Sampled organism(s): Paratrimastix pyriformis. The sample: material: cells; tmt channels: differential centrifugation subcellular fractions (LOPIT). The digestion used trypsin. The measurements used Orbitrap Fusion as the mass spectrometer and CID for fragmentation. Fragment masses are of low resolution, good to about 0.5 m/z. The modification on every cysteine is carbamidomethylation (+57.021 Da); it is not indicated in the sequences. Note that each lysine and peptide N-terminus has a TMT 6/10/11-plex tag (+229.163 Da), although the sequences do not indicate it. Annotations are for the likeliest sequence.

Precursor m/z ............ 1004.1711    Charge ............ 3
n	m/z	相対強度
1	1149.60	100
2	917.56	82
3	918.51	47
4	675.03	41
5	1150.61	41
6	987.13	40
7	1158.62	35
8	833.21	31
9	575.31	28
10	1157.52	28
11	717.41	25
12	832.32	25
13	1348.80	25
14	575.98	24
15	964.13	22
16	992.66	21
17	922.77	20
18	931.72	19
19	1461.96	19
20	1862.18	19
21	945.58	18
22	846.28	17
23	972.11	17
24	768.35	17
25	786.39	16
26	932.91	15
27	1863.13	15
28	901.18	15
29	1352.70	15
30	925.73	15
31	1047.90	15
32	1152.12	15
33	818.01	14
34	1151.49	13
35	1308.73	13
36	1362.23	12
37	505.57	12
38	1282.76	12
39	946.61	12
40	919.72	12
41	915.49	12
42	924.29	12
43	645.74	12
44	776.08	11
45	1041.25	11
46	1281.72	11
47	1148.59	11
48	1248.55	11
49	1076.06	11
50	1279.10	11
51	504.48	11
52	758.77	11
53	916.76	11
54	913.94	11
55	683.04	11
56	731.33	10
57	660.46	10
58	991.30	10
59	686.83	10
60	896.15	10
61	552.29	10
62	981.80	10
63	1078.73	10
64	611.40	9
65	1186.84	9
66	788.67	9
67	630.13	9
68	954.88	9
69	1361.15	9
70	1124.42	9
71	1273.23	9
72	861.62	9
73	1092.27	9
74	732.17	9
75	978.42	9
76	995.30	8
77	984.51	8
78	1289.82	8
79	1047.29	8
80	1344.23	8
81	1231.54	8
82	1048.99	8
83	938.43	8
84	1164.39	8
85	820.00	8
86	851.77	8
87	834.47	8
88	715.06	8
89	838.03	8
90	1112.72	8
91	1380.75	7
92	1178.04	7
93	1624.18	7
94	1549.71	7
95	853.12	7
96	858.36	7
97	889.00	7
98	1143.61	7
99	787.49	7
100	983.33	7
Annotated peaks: y4+ (504.48), y9+ (1149.60), y9++ (575.31), y10+ (1248.55), y13+ (1549.71), y14++ (832.32), y18++ (1047.90), b5+ (786.39), b6+ (917.56), b10+ (1348.80), b10++ (675.03), b11+ (1461.96), b15+ (1862.18), b15++ (931.72), b18++ (1124.42), y10-NH3+ (1231.54), b15-H2O++ (922.77), b5+ iso1 (787.49), b6+ iso1 (918.51), y9+ iso1 (1150.61), b15+ iso1 (1863.13)
Candidate: LQTLTMPGNYLN[+0.9840]GEVPQCFITNNR (prob. 0.85)
Modifications: deamidation on N12; Formula: C128[13C]4H209N34[15N]O41S2; Precursor error: +0.8 ppm; Species: Paratrimastix pyriformis; Measured neutral mass: 3009.491 Da; Order not shown by the fragments: L1-T5, P7-Y10, N12-E14, P16-C18, F19-I20, T21-R24